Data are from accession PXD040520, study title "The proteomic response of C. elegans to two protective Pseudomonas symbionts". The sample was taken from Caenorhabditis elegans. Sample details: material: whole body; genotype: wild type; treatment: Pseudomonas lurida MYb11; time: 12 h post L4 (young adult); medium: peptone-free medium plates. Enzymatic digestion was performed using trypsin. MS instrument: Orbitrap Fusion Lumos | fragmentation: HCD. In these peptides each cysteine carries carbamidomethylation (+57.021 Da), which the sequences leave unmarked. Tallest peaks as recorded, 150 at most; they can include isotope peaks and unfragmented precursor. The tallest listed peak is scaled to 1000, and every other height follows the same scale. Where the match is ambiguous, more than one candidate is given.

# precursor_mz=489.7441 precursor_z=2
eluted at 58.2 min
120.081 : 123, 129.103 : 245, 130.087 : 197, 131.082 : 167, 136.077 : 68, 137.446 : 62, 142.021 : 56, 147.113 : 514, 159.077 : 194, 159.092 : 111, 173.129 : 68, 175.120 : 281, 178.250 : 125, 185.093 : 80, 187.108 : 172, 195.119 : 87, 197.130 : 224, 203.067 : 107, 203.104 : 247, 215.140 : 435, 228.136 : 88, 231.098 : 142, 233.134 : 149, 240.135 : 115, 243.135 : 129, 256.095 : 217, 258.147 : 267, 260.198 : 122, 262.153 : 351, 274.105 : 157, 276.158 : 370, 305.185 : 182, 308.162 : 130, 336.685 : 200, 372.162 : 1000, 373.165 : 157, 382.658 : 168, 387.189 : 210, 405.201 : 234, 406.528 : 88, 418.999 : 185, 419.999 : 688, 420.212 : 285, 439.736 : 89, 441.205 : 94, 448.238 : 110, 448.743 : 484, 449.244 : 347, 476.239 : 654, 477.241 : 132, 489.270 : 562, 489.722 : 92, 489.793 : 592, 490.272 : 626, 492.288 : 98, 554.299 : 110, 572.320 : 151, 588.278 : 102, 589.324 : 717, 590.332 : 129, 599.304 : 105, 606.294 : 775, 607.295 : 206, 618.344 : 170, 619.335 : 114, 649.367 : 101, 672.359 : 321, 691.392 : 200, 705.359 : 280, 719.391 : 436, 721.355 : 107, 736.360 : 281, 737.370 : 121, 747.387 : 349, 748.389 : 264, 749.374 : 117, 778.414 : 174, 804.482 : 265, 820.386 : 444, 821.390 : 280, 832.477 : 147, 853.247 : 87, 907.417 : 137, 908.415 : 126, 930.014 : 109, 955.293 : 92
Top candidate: ELM[Oxidation]LAEEK
Conf.: very high, 99%
Alternatives: none in contention
PTMs: oxidation on M3
Chemical formula: C41H71N9O16S
Matched intensity: 30%
Protein match: MIF4G domain-containing protein (ifg-1, A0A486WX07)
Position in protein: 634-641
Organism: Caenorhabditis elegans
Residues whose order the peaks leave open: E1-L2
Identified fragments: {"372.162": "b3-H2O", "589.324": "y5", "476.239": "y4", "147.113": "y1", "215.140": "a2", "276.158": "y2", "672.359": "y6-CH4SO", "736.360": "y6", "258.147": "y2-H2O", "129.103": "y1-H2O", "405.201": "y3", "387.189": "y3-H2O", "130.087": "y1-NH3", "373.165": "b3-H2O 13C", "477.241": "y4 13C", "243.135": "b2", "590.332": "y5 13C"}